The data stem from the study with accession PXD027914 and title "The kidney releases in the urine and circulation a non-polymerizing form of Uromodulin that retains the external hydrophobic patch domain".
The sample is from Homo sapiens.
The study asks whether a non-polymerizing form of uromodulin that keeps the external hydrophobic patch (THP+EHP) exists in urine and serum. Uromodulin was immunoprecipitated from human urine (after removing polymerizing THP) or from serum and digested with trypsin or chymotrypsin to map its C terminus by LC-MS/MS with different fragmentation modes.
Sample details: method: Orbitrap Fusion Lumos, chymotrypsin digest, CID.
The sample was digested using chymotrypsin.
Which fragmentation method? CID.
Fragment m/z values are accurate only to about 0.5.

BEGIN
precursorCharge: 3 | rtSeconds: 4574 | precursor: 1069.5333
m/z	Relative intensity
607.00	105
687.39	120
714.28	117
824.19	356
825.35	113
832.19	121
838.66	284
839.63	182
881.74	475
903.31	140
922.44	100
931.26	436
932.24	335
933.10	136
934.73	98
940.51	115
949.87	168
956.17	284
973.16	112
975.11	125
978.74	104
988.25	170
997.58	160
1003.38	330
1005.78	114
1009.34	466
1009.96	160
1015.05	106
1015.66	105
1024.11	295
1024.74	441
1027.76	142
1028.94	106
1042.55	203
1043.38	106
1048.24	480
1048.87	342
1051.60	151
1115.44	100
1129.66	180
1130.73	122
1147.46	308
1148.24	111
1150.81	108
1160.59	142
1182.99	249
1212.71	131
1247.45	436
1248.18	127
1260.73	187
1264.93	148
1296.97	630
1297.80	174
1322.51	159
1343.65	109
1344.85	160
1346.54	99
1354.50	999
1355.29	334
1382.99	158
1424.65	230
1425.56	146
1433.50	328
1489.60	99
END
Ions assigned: [(714.28, "y6"), (1160.59, "y10"), (1346.54, "y12 +SV"), (1260.73, "y23(2+)"), (1489.60, "y27(2+)"), (687.39, "b6"), (1027.76, "b9 +RLA"), (1212.71, "b11 +GK"), (607.00, "b11(2+)"), (824.19, "b15(2+)"), (881.74, "b16(2+) +N(+0.98)"), (931.26, "b17(2+) +V"), (1024.11, "b19(2+) +SV"), (1147.46, "b21(2+) +VM(+15.99)"), (1247.45, "b23(2+) +AE"), (1296.97, "b24(2+) +V"), (1354.50, "b25(2+) +D"), (1382.99, "b26(2+) +G"), (1433.50, "b27(2+) +T"), (1009.34, "b28(3+) +C(+57.02)"), (1182.99, "b22(2+) or y22(2+)"), (1028.94, "b9 isotope")]
Peptide call: TQKTIDRLAGKPTHVN(+0.98)VSVVM(+15.99)AEVDGTC(+57.02)Y
ID confidence: 90%
Elemental formula: C136H224N38O47S2
Precursor error: +1.0 ppm
Intensity explained: 46%
Cleavages seen: 15 of 28
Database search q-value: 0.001
Protein: Isoform 1 of Immunoglobulin heavy constant alpha 1 (IGHA1, P01876-1)
Residues: 325-353
Order not fixed by the main ion series: T1-Q2, K3-D6, R7-A9, G10-K11, P12-V15, S18-V19, V20-M21, A22-E23